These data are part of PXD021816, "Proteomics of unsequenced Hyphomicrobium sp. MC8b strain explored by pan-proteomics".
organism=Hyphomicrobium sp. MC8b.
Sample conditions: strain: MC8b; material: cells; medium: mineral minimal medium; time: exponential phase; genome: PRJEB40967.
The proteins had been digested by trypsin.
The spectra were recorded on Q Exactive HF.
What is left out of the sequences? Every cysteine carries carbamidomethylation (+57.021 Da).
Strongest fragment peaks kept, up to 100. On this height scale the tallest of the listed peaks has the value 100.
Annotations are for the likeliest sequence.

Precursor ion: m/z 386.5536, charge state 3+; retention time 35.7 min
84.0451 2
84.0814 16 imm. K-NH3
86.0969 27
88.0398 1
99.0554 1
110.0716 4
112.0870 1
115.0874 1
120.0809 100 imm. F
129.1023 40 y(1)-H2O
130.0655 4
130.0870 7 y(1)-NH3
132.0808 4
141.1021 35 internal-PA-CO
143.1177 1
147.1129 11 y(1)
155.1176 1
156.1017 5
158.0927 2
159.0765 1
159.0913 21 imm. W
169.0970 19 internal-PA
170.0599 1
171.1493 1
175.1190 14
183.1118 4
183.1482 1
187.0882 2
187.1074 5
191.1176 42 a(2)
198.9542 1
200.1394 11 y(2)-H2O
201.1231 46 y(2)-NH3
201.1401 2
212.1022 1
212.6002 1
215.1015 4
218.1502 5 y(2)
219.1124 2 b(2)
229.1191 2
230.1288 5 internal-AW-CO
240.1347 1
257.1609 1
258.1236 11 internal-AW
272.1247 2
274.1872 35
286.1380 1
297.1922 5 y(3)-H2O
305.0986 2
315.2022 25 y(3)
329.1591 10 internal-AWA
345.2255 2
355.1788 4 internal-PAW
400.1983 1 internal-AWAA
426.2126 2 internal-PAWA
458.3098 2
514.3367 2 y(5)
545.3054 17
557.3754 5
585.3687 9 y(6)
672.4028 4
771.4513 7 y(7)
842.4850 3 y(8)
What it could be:
  AFPAWAAKPAK [0.99]
Mods: none
Chemical formula: C57H84N14O12
Mass error: -0.3 ppm
Cleavages seen: 8 of 10
Residues whose order the peaks leave open: A1-F2, A7-K8